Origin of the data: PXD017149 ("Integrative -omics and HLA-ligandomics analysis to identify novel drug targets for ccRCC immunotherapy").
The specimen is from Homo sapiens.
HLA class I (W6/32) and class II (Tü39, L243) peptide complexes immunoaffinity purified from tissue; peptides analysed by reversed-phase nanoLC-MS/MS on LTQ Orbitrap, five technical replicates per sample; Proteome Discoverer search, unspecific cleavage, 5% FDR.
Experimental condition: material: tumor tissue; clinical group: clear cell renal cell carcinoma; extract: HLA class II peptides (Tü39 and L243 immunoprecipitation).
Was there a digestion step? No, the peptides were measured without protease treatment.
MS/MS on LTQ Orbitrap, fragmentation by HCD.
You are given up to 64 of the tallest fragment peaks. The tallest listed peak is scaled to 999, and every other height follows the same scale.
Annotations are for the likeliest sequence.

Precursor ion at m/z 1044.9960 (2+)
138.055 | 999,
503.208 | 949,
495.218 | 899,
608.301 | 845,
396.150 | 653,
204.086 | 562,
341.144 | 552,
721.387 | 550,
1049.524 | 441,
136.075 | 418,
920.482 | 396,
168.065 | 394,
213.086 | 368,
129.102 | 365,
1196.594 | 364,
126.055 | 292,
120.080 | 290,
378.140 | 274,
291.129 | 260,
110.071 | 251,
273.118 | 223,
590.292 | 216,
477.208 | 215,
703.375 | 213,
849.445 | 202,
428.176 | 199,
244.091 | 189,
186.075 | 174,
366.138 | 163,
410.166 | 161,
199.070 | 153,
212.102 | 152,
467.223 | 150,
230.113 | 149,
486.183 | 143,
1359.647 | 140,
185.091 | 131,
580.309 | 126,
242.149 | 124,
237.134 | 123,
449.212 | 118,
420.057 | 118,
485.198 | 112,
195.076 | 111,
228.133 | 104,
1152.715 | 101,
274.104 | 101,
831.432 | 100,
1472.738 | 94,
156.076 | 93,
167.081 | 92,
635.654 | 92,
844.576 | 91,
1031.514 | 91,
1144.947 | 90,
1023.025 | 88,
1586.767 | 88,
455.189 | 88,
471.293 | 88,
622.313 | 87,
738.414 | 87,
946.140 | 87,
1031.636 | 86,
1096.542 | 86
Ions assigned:
mz,ion
110.071,imm(H)
120.080,imm(F)
136.075,imm(Y)
185.091,int PD-CO
212.102,int NP
213.086,int PD
228.133,int LN
237.134,int HV
242.149,int IQ
244.091,int DQ
273.118,y3-H2O
274.104,y3-NH3
291.129,y3
341.144,int PDQ
378.140,b3-H2O
396.150,b3
428.176,int PDQS
455.189,int NPDQ
467.223,a4
477.208,b4-H2O
485.198,y5-H2O
486.183,y5-NH3
495.218,b4
503.208,y5
580.309,a5
590.292,b5-H2O
608.301,b5
703.375,b6-H2O
721.387,b6
831.432,b7-H2O
849.445,b7
920.482,b8
1031.514,b9-H2O
1049.524,b9
1196.594,b10
1359.647,b11
1472.738,b12
1586.767,b13
Best match: EEHVIIQAEFYLNPDQSG (secure, 99%)
Error: -1.2 ppm | Protein: HLA class II histocompatibility antigen, DR alpha chain (HLA-DRA, P01903) | Order not fixed by the main ion series: E1-H3, P14-D15, Q16-G18